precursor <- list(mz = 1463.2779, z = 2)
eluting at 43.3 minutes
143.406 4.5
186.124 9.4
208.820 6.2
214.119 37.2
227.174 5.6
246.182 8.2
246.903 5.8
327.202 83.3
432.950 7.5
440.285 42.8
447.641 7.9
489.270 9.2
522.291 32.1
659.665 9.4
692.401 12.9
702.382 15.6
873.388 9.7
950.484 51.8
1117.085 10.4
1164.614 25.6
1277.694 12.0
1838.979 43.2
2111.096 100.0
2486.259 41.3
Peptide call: NVLIFDLGGGTFDVSLLTIEEGIFEVK
Certainty: 90%
Other possibilities: none found
Chemical formula: C136H213N29O42 | Calculated monoisotopic mass: 2924.5423 Da | Precursor error: -0.4 ppm | Matched intensity: 90% | Bond coverage: 12 of 26 | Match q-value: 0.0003 | Precursor neutral mass: 2924.541 Da | Residues the ladder does not order: N1-V2, F5-D6, G8-T11, F12-L16, T18-I19, G22-I23, F24-E25, V26-K27
Peak labels: 246.182 y(2) +VK, 522.291 y(4) +FE, 692.401 y(6) +GI, 950.484 y(8) +EE, 1164.614 y(10) +TI, 1277.694 y(11) +L, 1838.979 y(16), 2111.096 y(20), 2486.259 y(23) +FDL, 214.119 b(2) +NV, 327.202 b(3) +L, 440.285 b(4) +I, 702.382 b(6) +FD, 186.124 a(2), 227.174 internal LI, 489.270 internal LIFD

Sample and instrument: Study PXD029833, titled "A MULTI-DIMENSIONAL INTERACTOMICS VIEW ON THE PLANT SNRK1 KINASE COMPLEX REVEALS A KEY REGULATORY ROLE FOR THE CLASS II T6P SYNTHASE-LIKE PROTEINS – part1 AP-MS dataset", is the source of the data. Sample source (organism): Arabidopsis thaliana. Digestion of the proteins employed trypsin.